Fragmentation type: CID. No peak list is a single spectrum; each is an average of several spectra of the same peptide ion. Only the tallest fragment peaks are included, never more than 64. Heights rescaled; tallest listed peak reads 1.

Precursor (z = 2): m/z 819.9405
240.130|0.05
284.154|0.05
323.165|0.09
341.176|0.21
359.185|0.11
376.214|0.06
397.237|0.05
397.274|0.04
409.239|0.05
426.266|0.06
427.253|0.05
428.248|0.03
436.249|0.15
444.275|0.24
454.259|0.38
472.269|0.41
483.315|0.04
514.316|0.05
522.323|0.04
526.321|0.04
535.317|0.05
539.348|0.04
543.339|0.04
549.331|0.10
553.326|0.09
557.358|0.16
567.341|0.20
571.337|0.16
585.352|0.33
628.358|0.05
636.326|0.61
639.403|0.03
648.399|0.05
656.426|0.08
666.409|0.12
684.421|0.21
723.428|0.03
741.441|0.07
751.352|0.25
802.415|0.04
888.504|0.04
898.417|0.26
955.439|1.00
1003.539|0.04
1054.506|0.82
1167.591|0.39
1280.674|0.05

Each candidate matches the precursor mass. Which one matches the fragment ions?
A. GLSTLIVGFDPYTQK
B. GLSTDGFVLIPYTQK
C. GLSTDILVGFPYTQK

(A)
Matched ions (b and y): 15 for A, 5 for B and 5 for C.

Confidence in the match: 99%
Peaks accounted for:
m/z 376.214: y3
m/z 636.326: y5
m/z 751.352: y6
m/z 898.417: y7
m/z 955.439: y8
m/z 1054.506: y9
m/z 1167.591: y10
m/z 1280.674: y11
m/z 359.185: b4
m/z 472.269: b5
m/z 585.352: b6
m/z 684.421: b7
m/z 741.441: b8
m/z 888.504: b9
m/z 1003.539: b10
m/z 240.130: b3-H2O
m/z 341.176: b4-H2O
m/z 454.259: b5-H2O
m/z 567.341: b6-H2O
m/z 666.409: b7-H2O
m/z 723.428: b8-H2O
m/z 444.275: a5
m/z 557.358: a6
m/z 656.426: a7